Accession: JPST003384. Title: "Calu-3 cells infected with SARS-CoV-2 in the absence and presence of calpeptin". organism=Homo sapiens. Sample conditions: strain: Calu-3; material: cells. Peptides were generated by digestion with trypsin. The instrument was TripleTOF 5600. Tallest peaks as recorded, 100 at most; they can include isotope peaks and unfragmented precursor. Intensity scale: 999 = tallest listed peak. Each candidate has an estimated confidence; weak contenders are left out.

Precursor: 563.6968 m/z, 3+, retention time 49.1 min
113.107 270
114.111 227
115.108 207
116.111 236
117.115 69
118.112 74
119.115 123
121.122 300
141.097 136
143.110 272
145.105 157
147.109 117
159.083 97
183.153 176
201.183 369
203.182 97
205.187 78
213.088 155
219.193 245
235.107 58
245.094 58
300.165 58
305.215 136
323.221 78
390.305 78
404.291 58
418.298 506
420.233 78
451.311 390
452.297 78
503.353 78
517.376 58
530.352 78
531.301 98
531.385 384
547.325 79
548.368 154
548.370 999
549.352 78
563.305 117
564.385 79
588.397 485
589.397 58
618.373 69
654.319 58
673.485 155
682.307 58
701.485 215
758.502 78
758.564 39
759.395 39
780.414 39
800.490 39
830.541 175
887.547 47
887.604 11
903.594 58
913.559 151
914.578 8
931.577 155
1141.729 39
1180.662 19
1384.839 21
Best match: [iTRAQ8plex]-LLGIETPLPK[iTRAQ8plex]
Posterior probability: 0.99
Intensity explained: 58%
Bond coverage: 8 of 9
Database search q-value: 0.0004
Protein: Intercellular adhesion molecule 1 (ICAM1, P05362)
Species: Homo sapiens
Measured neutral mass: 1688.069 Da
Peaks accounted for:
tag reporter 113.107
tag reporter 114.111
tag reporter 115.108
tag reporter 116.111
tag reporter 117.115
tag reporter 118.112
tag reporter 119.115
tag reporter 121.122
tag ion 305.215
a1 390.305
b1 418.298
y1 451.311
b2 531.385
y2 548.370
b3 588.397
b3 isotope 589.397
b4 701.485
y4 758.502
b5 830.541
b6-H2O 913.559
b6 931.577
b8 1141.729